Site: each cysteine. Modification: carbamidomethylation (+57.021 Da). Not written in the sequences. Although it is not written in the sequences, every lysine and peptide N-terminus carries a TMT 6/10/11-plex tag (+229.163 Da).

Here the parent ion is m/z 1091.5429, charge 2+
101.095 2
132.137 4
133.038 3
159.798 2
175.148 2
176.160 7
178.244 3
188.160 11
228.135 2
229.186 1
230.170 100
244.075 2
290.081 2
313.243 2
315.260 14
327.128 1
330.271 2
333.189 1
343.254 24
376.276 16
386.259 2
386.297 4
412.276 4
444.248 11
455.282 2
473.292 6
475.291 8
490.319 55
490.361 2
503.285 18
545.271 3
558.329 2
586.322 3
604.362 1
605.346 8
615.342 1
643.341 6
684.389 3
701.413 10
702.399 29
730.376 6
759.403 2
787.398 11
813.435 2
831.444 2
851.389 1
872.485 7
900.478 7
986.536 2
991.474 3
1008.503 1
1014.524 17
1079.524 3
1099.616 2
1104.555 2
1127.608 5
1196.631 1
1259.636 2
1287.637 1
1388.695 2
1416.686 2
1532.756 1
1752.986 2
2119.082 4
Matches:
1. LCM[+15.9949]GSGLNLCEPN[+0.9840]NK (secure, 99%)
Modifications: oxidation on M3 and deamidation on N13; Chemical formula: C84[13C]8H154N22[15N]2O30S3; Explained intensity: 77%; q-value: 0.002; Protein's organism: Homo sapiens; Neutral mass: 2181.071 Da
Fragment ions: y1 = 376.28 | y2 = 490.32 | y3 = 605.35 | y4 = 702.40 | y5 = 831.44 | y6 = 991.47 | y7 = 1104.56 | y10 = 1388.70 | y12 = 1532.76 | b1 = 343.25 | b2 = 503.29 | b6 = 851.39 | y2-NH3 = 473.29 | y4-H2O = 684.39 | y5-H2O = 813.44 | b3-CH4SO = 586.32 | b4-CH4SO = 643.34 | b5-CH4SO = 730.38 | b6-CH4SO = 787.40 | b7-CH4SO = 900.48 | b8-CH4SO = 1014.52 | b9-CH4SO = 1127.61 | b10-CH4SO = 1287.64 | b11-CH4SO = 1416.69 | a1 = 315.26 | a2 = 475.29 | LN internal = 228.14 | CE internal = 290.08 | PN[+0.9840]N internal = 327.13 | intact tag = 230.17

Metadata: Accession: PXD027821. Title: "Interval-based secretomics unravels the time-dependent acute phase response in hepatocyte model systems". Material from Homo sapiens was analysed. The proteins were cleaved with trypsin. Spectra were acquired on Q Exactive.